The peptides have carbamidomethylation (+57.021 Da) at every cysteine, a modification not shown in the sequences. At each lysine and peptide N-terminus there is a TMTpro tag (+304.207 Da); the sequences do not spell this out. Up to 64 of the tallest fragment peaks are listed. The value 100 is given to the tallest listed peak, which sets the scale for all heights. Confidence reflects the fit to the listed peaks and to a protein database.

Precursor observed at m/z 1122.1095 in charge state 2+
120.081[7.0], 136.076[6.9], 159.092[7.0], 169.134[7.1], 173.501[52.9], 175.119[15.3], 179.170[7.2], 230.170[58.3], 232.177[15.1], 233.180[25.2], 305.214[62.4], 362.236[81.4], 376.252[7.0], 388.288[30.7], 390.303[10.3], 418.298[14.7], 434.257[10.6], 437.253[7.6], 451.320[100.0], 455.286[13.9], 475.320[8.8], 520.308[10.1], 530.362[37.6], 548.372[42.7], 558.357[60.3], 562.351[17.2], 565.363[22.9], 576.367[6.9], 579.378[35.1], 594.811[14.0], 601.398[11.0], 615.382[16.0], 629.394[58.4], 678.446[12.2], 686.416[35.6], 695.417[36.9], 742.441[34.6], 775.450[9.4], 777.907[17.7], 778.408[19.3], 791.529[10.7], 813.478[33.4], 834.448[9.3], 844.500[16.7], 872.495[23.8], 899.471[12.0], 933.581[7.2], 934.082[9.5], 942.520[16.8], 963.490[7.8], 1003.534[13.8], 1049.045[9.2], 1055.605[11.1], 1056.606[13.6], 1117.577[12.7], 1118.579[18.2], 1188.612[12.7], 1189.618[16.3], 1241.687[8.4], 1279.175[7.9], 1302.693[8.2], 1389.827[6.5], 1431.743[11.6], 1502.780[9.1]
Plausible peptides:
1) GPVAGWMNALEAYQK, probability 0.99
Precursor error: -0.9 ppm; Explained intensity: 53%; Bonds covered: 13 of 14; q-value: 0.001; Protein: Cytosolic non-specific dipeptidase (Cndp2, Q6Q0N1); Location: 135-149; Species: Rattus norvegicus; Measured neutral mass: 2242.204 Da
Assignments:
y1: 451.320
y2: 579.378
y3: 742.441
y4: 813.478
y5: 942.520
y6: 1055.605
b1: 362.236
b3: 558.357
b4: 629.394
b5: 686.416
b6: 872.495
b7: 1003.534
b8: 1117.577
b9: 1188.612
y2-NH3: 562.351
a3: 530.362
a4: 601.398
a6: 844.500
imm Y: 136.076
imm W: 159.092
intact tag: 305.214
y6 isotope: 1056.606
b9 isotope: 1189.618

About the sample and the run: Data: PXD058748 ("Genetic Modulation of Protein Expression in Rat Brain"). The biological source of the sample is Rattus norvegicus. The sample: material: whole brain. Digested with trypsin. The mass spectrometer used was Orbitrap Fusion, with HCD as the fragmentation method.